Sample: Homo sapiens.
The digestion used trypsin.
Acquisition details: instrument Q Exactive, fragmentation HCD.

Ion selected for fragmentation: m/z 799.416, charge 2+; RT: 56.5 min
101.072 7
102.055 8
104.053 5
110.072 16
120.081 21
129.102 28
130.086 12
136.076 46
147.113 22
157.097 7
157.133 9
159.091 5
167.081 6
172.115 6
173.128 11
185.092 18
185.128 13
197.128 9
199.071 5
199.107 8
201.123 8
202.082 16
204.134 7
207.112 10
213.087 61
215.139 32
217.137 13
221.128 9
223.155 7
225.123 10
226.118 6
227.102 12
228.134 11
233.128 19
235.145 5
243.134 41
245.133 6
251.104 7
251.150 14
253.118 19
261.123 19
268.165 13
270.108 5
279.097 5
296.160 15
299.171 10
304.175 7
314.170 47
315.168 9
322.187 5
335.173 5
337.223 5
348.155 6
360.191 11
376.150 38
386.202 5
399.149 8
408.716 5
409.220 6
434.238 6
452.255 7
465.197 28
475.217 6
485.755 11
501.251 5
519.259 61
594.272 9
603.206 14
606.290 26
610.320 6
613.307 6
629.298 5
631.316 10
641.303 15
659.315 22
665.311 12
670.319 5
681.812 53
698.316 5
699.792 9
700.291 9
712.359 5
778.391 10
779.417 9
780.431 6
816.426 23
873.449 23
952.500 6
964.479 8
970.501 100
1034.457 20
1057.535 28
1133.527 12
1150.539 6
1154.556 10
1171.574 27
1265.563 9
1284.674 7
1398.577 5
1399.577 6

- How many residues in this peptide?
  Its length is 16 residues.

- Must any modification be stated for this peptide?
  The answer is no.

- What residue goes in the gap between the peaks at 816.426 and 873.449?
  The match is glycine (G): gap 57.023, residue mass 57.021.

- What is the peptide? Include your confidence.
  ELALNSPGPLSPSGMK, almost certain, 99%

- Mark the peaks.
  a1 (102.055) | M immonium (104.053) | y1-H2O (129.102) | y1-NH3 (130.086) | y1 (147.113) | a2 (215.139) | b2-H2O (225.123) | b2 (243.134) | y2-NH3 (261.123) | internal GPL (268.165) | b3-H2O (296.160) | internal ALN (299.171) | b3 (314.170) | internal LNS (315.168) | y3 (335.173) | internal ALNS (386.202) | y8 2+ (408.716) | y10 2+ (485.755) | y5-H2O (501.251) | y5 (519.259) | y6 (606.290) | b6-H2O (610.320) | y8 (816.426) | y9 (873.449) | y10-H2O (952.500) | y10 (970.501) | y11 (1057.535) | y12-NH3 (1154.556) | y12 (1171.574)

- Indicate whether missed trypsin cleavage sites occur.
  It has none.